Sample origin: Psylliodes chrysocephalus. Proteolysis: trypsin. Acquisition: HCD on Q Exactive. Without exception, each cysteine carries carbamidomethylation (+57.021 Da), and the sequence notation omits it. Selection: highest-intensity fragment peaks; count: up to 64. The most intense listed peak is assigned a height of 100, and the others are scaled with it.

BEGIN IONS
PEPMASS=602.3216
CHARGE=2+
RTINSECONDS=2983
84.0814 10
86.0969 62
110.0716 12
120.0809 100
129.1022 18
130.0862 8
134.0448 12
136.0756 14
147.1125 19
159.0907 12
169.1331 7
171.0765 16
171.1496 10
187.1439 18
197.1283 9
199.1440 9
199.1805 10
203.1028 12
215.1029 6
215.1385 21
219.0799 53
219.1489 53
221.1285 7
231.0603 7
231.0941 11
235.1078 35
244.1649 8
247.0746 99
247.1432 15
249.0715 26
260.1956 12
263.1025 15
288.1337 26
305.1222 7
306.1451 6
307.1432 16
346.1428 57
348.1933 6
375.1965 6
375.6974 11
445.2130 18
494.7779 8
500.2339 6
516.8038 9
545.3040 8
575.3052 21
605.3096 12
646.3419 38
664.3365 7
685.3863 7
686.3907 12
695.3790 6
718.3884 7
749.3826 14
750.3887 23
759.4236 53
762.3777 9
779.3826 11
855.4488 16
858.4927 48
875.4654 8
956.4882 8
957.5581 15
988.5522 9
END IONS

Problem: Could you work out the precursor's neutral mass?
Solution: 1202.629 Da, where the mass equals 2 times (m/z − 1.00728).

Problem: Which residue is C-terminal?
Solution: That is lysine (K).

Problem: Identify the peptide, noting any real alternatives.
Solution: DMVVIAGEELK, good, 90%

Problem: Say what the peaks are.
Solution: [(84.0814, "immonium K-NH3"), (86.0969, "immonium L/I"), (129.1022, "y1-H2O"), (130.0862, "y1-NH3"), (147.1125, "y1"), (171.1496, "internal VV-CO"), (199.1440, "internal VV"), (219.0799, "a2"), (247.0746, "b2"), (260.1956, "y2"), (346.1428, "b3"), (445.2130, "b4"), (575.3052, "y5"), (646.3419, "y6"), (759.4236, "y7"), (858.4927, "y8"), (957.5581, "y9")]